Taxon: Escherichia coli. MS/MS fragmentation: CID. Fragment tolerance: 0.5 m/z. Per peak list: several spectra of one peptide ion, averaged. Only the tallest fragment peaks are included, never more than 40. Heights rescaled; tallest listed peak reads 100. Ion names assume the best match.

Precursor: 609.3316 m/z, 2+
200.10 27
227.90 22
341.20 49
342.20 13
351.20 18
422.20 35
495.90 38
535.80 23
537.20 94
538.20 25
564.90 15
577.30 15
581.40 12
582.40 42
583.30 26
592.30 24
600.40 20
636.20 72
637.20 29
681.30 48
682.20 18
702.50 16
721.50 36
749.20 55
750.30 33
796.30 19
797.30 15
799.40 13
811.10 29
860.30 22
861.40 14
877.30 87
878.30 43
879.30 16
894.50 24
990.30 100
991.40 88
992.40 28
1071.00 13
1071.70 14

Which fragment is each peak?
[(351.20, "y3+"), (422.20, "y4+"), (537.20, "y5+"), (636.20, "y6+"), (749.20, "y7+"), (877.30, "y8+"), (990.30, "y9+"), (495.90, "y9++"), (227.90, "b2+"), (341.20, "b3+"), (582.40, "b5+"), (681.30, "b6+"), (796.30, "b7+"), (860.30, "y8-NH3+"), (200.10, "a2+"), (600.40, "p-H2O++"), (538.20, "y5+ isotope"), (637.20, "y6+ isotope"), (682.20, "b6+ isotope"), (750.30, "y7+ isotope"), (861.40, "y8-NH3+ isotope"), (878.30, "y8+ isotope")]

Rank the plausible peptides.
NIIQLVDAGM[Oxidation]K (0.99)

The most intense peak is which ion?
The peak at m/z 990.30 is y9+: the last 9 residues (IQLVDAGMK), charge 1+.